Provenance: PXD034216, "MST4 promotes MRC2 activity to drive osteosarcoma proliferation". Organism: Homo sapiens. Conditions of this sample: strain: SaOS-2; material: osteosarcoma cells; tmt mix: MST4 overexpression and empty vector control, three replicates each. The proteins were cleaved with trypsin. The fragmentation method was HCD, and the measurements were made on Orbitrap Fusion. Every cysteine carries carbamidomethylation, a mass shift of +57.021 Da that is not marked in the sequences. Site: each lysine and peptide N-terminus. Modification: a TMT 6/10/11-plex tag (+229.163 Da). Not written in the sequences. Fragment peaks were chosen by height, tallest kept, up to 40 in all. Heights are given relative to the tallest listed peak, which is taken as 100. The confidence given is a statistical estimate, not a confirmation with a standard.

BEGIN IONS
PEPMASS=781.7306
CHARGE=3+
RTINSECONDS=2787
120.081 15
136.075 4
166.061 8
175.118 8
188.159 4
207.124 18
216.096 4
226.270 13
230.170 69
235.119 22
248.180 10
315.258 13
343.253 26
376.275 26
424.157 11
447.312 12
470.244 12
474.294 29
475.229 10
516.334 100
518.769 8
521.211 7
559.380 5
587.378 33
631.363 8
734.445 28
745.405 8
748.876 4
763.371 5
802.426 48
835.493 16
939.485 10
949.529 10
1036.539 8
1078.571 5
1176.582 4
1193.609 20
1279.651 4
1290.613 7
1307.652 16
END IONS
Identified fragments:
376.28: y1+ +K
447.31: y2+ +A
516.33: y3+ +S(-h2o)
631.36: y4+ +D
745.41: y5+ +N
802.43: y6+ +G
939.49: y7+ +H
470.24: y7++
1036.54: y8+ +P
518.77: y8++
343.25: b1+ +I
474.29: b2+ +M
587.38: b3+ +L
734.45: b4+ +F
835.49: b5+ +T
949.53: b6+ +N
1078.57: b7+ +E
1193.61: b8+ +D
1307.65: b9+ +N
1176.58: b8-NH3+
1290.61: b9-NH3+
315.26: a1+
559.38: a3+
1279.65: a9+
207.12: internal-PH-CO
216.10: internal-TN
235.12: internal-PH
424.16: internal-HGND
521.21: internal-PHGND
120.08: imm F
230.17: tag ion
Candidate peptides:
1) IMLFTNEDNPHGNDS(-h2o)AK (90%)
PTMs: dehydration on S15; Matched intensity: 90%; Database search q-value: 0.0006; Taxon: Homo sapiens; Neutral mass: 2342.170 Da; Stretches of unproven order: none